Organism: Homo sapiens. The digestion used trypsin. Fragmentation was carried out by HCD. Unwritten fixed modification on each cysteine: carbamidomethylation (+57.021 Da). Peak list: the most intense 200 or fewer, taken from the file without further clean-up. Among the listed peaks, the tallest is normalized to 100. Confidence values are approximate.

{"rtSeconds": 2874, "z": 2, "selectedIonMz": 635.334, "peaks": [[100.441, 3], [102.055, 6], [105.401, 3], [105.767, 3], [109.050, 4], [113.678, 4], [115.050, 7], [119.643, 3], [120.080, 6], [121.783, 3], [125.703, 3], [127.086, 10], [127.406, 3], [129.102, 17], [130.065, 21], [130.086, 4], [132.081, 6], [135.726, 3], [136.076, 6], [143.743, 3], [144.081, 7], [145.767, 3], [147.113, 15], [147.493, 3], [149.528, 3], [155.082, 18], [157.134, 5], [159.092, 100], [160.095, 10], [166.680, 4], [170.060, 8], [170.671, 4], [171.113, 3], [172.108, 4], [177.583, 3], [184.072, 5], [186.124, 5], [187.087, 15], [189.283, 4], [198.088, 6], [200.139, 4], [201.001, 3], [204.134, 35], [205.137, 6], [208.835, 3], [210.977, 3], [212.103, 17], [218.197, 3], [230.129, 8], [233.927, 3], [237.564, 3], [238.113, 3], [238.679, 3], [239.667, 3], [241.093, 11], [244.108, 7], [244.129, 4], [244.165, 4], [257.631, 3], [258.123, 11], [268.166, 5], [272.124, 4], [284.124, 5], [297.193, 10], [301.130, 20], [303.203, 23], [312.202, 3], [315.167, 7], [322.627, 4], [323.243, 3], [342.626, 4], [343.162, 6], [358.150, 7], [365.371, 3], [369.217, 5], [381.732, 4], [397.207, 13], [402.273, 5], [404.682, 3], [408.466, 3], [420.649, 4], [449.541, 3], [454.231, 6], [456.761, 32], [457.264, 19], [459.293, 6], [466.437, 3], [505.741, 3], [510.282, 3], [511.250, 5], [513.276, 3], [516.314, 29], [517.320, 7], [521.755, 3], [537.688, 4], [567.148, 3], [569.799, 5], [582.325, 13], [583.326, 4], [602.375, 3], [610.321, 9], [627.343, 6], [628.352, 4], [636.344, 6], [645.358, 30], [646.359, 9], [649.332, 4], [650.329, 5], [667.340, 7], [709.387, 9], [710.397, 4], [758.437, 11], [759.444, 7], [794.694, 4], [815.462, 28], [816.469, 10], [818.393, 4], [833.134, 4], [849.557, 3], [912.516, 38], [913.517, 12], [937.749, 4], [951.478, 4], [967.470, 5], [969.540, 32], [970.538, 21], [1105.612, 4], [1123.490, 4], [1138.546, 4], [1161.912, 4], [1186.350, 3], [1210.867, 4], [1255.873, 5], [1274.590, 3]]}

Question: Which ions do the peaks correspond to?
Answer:
147.113  y1
204.134  y2
303.203  y3
402.273  y4
459.293  y5
516.314  y6
645.358  y7
758.437  y8
815.462  y9
912.516  y10
456.761  y10++
969.540  y11
115.050  b1
301.130  b2
358.150  b3
967.470  b10
129.102  y1-H2O
130.086  y1-NH3
186.124  y2-H2O
627.343  y7-H2O
569.799  y12-NH3++
127.086  int. GP-CO
155.082  int. GP
171.113  int. GL
212.103  int. GPG
244.108  int. WG
268.166  int. PGL
343.162  int. EGGV
397.207  int. PGLE
454.231  int. PGLEG
511.250  int. PGLEGG
102.055  Imm-E
159.092  Imm-W
160.095  Imm-W 13C
205.137  y2 13C
457.264  y10++ 13C
517.320  y6 13C
628.352  y7-H2O 13C
646.359  y7 13C
759.444  y8 13C
816.469  y9 13C
913.517  y10 13C
970.538  y11 13C

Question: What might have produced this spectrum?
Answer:
#1 [+43.0058]-AWGPGLEGGVVGK, 99%

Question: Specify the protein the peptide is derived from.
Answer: Filamin-A (FLNA, P21333), residues 581 to 593.

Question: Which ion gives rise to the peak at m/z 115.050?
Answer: That peak, m/z 115.050, is b1: the first residue (A), charge 1+.

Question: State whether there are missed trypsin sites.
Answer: No, none.

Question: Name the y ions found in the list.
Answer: y1, y2, y3, y4, y5, y6, y7, y8, y9, y10 and y11.